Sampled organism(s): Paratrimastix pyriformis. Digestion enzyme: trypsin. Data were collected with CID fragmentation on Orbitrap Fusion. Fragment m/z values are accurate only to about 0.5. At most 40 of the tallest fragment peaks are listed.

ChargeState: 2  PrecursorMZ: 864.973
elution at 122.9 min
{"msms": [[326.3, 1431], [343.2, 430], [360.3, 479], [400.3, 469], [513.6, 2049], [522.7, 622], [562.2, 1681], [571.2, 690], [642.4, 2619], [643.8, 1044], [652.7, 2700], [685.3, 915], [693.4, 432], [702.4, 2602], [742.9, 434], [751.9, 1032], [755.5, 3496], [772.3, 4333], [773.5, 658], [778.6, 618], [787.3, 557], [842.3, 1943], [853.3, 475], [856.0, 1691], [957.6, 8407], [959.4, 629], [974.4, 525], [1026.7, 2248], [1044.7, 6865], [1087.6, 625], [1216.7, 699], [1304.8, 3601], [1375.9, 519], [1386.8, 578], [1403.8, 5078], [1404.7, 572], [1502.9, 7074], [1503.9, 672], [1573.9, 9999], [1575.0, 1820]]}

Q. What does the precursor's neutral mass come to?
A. 1727.931 Da [(m/z − 1.00728) × 2].

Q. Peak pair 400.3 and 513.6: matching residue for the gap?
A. A difference of 113.3 is observed; it matches leucine or isoleucine (L/I), residue mass 113.1.

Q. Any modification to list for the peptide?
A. Modified: yes (a TMT 6/10/11-plex tag on the N-terminus).

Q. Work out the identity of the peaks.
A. 326.3: y3 +VAH | 685.3: y6 +PYV | 772.3: y7 +S | 974.4: y9 +SD | 1087.6: y10 +I | 1216.7: y11 +E | 343.2: b1 +[TMT6plex]-L | 400.3: b2 +G | 513.6: b3 +I | 642.4: b4 +E | 755.5: b5 +I | 957.6: b7 +SD | 1044.7: b8 +S | 1304.8: b10 +PY | 1403.8: b11 +V | 1502.9: b12 +V | 1573.9: b13 +A | 1026.7: b8-H2O | 1375.9: a11 | 856.0: p-H2O²⁺ | 1404.7: b11 13C | 1503.9: b12 13C | 1575.0: b13 13C

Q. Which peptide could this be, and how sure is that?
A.
* [TMT6plex]-LGIEISDSPYVVAH, firm, 99%

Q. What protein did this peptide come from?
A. phosphoenolpyruvate carboxykinase (GTP) (PAPYR_1883, A0ABQ8UUK3), residues 196 to 209.